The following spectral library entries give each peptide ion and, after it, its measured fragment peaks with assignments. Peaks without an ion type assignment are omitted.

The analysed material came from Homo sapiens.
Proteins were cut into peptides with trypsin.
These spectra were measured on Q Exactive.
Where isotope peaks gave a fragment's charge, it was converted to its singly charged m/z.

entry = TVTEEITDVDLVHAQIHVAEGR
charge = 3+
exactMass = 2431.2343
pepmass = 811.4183
2232.119: 999 y20
1759.899: 904 y16
2002.036: 465 y18
1872.984: 449 y17
173.128: 422 a2
980.523: 240 y9
1658.854: 236 y15
1543.826: 220 y14
360.138: 216 internal-TEE
1117.582: 205 y10
201.123: 201 b2
231.097: 159 internal-TE
668.343: 144 y6
1329.734: 88 y12
781.419: 85 y7
909.489: 84 y8
203.102: 76 internal-TE-CO
722.888: 74 y13++
1066.037: 70 y19++
302.171: 69 b3
432.220: 65 y4
232.140: 61 y2
413.203: 55 b4-H2O
560.258: 50 b5
1444.758: 48 y13
1216.652: 45 y11
284.159: 44 b3-H2O
542.240: 24 b5-H2O
531.289: 24 y5
215.138: 23 internal-IT
1108.063: 22 y20-NH3++
608.833: 21 y11++
871.448: 21 y16-H2O++
175.118: 18 y1
756.382: 16 b7-H2O
Posterior probability: 99%

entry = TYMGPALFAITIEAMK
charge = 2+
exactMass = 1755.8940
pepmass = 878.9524
237.122: 999 a2
1023.550: 950 y9
265.117: 682 b2
1304.726: 655 y12
1361.747: 390 y13
876.483: 361 y8
692.365: 294 y6
1136.630: 214 y10
805.447: 181 y7
169.096: 167 internal-PA
226.118: 98 internal-GPA
215.139: 97 internal-IT
591.319: 91 y5
652.865: 87 y12++
339.199: 84 internal-GPAL
147.112: 71 y1
681.380: 65 y13++
155.080: 60 internal-GP
396.156: 58 b3
734.350: 58 b7
478.226: 56 y4
243.132: 49 internal-IE
185.129: 46 internal-AL
141.101: 44 internal-PA-CO
286.120: 44 internal-MGP
Posterior probability: 99%